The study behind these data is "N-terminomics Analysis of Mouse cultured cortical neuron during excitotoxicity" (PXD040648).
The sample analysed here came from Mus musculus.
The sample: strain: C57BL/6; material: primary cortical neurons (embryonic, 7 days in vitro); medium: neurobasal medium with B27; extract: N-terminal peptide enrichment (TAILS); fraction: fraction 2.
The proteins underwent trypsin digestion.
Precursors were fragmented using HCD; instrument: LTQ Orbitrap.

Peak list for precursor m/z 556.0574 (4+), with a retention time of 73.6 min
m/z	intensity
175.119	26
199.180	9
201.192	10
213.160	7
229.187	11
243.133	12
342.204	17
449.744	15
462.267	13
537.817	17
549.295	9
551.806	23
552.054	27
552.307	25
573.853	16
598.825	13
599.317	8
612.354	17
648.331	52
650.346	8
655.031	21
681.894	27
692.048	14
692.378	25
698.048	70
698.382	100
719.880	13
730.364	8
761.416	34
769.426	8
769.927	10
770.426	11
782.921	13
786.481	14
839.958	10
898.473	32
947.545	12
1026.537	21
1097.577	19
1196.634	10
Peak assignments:
- y(18)^3 M+1, 698.382
- y(18)^3, 698.048
- y(12)^2, 681.894
- precursor-17^4 M+1, 552.054
- y(1), 175.119
- precursor-17^4 M+2, 552.307
- precursor-17^4, 551.806
- y(17)^3, 655.031
- y(10)^2, 573.853
- y(7), 786.481
- y(14)^2, 782.921
Interpretation: (me2)-TEEK(me2)ISDSEGFK(me2)ANLSLLR
Probability: 40%
Neutral mass: 2220.200 Da